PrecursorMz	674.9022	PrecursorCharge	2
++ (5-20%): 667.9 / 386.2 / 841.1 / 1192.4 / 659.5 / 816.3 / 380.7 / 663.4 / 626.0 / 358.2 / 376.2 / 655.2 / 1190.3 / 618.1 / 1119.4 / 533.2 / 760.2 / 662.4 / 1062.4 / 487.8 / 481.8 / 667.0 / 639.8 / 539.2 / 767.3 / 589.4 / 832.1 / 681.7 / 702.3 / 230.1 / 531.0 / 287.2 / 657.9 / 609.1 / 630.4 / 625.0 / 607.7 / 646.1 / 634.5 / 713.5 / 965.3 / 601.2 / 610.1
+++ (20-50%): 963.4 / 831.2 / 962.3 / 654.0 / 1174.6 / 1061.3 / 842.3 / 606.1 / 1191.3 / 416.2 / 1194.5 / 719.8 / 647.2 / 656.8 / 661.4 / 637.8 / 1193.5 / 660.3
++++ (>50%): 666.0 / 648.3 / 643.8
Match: [TMT6plex]-GVFNLAMVLR, probability 0.99
Molecular formula: C59[13C]4H106N15[15N]O14S
Matched intensity: 29%
Bond coverage: 7 of 9
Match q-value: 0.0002
Protein match: Fatty acid synthase (Fasn, P19096)
Protein positions: 1960-1969
Species: Mus musculus
Residues the ladder does not order: A6-M7, V8-L9
Assigned peaks: precursor-H2O^2 at 666.0, y8 at 963.4, b7 at 962.3, b9 at 1174.6, b4 at 647.2, b2 at 386.2, y7 at 816.3, a2 at 358.2, b3 at 533.2, b5 at 760.2, y9 at 1062.4, y6 at 702.3, b1 at 287.2, b4-NH3 at 630.4

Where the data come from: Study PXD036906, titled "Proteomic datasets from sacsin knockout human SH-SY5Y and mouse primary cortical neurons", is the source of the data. organism=Mus musculus. The sample was digested using trypsin. The method of fragmentation was CID. MS2 resolution: low (0.5 m/z tolerance).